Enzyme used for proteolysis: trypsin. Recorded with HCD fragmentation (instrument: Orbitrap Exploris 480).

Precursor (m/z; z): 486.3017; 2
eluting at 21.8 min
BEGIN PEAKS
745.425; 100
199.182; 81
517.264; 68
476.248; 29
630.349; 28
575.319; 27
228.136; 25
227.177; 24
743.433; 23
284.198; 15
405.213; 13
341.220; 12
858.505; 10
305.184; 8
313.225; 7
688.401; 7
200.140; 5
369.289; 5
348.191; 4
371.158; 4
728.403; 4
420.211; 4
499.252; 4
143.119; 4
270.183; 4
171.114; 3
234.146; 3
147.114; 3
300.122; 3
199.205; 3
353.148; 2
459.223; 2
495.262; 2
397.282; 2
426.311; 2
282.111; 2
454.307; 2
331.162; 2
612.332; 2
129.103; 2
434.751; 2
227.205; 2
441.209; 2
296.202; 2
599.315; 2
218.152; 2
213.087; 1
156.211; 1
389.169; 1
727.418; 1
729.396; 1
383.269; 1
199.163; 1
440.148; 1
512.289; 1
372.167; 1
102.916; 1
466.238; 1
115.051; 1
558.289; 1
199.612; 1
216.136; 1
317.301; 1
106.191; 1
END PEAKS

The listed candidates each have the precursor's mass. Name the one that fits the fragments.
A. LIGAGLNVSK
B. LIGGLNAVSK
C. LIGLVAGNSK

Choice C (LIGLVAGNSK). Series b and y, matched ions: 7 for A, 9 for B and 12 for C.

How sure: secure
Identified fragments: 147.114 y1, 234.146 y2, 348.191 y3, 405.213 y4, 476.248 y5, 575.319 y6, 688.401 y7, 745.425 y8, 858.505 y9, 227.177 b2, 284.198 b3, 397.282 b4, 129.103 y1-H2O, 216.136 y2-H2O, 331.162 y3-NH3, 459.223 y5-NH3, 558.289 y6-NH3, 727.418 y8-H2O, 728.403 y8-NH3, 199.182 a2, 369.289 a4, 143.119 internal IG-CO, 171.114 internal IG, 270.183 internal GLV, 383.269 internal IGLV
Apparently also in the isolation window: GGIIIPDSAK/2 at m/z 485.78, with 115.051 b2, 218.152 y2, 228.136 b3, 305.184 y3, 341.220 b4, 420.211 y4, 454.307 b5, 517.264 y5, 630.349 y6, 743.433 y7